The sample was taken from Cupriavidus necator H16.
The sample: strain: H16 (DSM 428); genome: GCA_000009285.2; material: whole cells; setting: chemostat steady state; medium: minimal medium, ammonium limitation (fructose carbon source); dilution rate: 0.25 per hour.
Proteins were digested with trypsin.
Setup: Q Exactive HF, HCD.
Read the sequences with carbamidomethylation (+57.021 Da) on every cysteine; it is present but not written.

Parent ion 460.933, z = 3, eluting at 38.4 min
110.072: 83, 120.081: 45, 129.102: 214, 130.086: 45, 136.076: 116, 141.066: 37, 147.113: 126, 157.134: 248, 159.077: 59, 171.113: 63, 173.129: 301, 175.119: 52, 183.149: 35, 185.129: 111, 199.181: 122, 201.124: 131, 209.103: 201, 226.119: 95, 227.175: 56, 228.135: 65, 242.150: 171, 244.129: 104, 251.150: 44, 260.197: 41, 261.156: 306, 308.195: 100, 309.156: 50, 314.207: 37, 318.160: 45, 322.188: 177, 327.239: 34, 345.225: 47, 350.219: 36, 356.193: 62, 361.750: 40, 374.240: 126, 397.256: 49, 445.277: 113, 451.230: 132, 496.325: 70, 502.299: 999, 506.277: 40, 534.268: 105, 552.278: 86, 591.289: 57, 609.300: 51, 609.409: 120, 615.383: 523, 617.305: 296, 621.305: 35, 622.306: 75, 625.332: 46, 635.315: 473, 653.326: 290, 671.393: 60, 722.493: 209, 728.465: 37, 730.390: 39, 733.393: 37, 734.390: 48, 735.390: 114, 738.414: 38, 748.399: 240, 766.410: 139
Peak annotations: imm H at 110.072 | y1-H2O at 129.102 | y1-NH3 at 130.086 | y1 at 147.113 | int(AL-CO) at 157.134 | int(IG) at 171.113 | int(AL) at 185.129 | int(II-CO) at 199.181 | b2 at 209.103 | b4++ at 226.119 | int(II) at 227.175 | int(LN) at 228.135 | int(IGA) at 242.150 | y2-NH3 at 244.129 | int(HL) at 251.150 | y2 at 261.156 | y6++ at 308.195 | b6-H2O++ at 318.160 | b3 at 322.188 | int(GALN) at 356.193 | y3 at 374.240 | y4 at 445.277 | b4 at 451.230 | y5 at 502.299 | b5-H2O at 534.268 | b5 at 552.278 | y6 at 615.383 | a6 at 625.332 | b6-H2O at 635.315 | b6 at 653.326 | y7 at 728.465 | a7 at 738.414 | b7-H2O at 748.399 | b7 at 766.410
Candidate peptides:
* AHLETTIIGALNK - confident
PTMs: none
Molecular formula: C61H105N17O19
Calculated monoisotopic mass: 1379.7773 Da
Intensity explained: 71%
Bonds covered: 11 of 12
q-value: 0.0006
Source protein: DNA-binding protein (H16_B1248, Q0K1T6)
Protein positions: 80-92
Precursor neutral mass: 1379.777 Da